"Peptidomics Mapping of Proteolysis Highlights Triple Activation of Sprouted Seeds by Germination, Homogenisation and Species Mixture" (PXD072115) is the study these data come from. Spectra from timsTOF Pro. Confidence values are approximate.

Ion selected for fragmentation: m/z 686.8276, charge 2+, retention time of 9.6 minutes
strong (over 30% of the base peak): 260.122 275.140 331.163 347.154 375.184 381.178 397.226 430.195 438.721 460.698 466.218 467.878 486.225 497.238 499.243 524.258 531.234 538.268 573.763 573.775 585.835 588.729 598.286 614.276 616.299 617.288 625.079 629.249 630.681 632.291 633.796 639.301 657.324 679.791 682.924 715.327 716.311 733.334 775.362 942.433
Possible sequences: unknown
Precursor neutral mass: 1371.641 Da